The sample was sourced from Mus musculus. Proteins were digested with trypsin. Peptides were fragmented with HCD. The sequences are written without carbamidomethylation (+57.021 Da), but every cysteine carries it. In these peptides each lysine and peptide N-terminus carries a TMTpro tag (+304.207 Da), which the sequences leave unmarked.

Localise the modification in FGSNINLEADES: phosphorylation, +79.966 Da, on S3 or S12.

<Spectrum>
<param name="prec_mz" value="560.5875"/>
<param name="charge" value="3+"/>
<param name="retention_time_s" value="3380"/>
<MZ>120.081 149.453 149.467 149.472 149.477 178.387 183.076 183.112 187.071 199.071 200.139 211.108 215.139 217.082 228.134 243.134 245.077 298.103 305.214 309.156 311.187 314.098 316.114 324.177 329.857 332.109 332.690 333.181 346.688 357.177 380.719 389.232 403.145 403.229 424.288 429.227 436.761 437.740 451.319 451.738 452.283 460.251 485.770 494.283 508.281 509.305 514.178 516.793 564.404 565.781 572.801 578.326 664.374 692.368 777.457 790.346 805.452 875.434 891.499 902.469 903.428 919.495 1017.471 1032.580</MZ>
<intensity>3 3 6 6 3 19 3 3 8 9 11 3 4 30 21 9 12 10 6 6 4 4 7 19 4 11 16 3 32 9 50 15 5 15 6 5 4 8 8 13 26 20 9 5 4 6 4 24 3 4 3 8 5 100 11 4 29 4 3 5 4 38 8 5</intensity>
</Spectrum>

The residue carrying it is S3: FGS(+79.97)NINLEADES. Agreement with b4 at 790.346, b5 at 903.428 and b6 at 1017.471 is found for S3 but not for S12.

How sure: 0.99
Ion assignments: 692.368 b4-H3PO4; 919.495 b6-H3PO4; 217.082 y2-H2O; 805.452 b5-H3PO4; 452.283 b1; 332.109 y3-H2O; 298.103 internal-EAD-H2O; 357.177 internal-NLE; 1017.471 b6; 578.326 b3-H3PO4; 316.114 internal-EAD; 509.305 b2; 305.214 whole tag; 424.288 a1; 403.145 y4-H2O; 1032.580 b7-H3PO4; 790.346 b4; 903.428 b5; 875.434 a5; 120.081 imm(F)